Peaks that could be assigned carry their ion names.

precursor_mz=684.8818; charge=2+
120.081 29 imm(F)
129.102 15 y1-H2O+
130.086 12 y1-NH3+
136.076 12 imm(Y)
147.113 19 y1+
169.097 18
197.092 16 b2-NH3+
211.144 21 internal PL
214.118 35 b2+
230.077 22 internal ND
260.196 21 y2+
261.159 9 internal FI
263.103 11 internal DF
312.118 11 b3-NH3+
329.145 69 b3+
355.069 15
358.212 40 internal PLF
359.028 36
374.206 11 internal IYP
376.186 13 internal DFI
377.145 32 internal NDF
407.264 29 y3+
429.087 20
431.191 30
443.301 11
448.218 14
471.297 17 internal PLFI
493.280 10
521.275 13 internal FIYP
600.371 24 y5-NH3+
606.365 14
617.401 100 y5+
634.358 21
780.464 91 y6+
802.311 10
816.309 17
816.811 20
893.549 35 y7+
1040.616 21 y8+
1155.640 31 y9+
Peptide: VNDFIYPLFIK (0.99)
Modifications: none; Formula: C69H101N13O16; Calculated mass: 1367.7489 Da; Explained intensity: 76%; Cleavages seen: 8 of 10; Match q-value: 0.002; Peptide ends: one end was not made by the enzyme

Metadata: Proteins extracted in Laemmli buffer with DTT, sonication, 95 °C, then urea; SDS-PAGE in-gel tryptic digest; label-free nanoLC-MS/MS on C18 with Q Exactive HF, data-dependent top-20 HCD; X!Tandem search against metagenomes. Sample details: organism: microbial mat metagenome (Epsilon- and Gammaproteobacteria); material: filamentous microbial biofilm; setting: shallow-water marine gas vent, about 3 m depth; extract: total protein, Laemmli buffer and urea, in-gel trypsin digest; method: label-free nanoLC-MS/MS, C18, Q Exactive HF, data-dependent acquisition. Proteolysis: trypsin.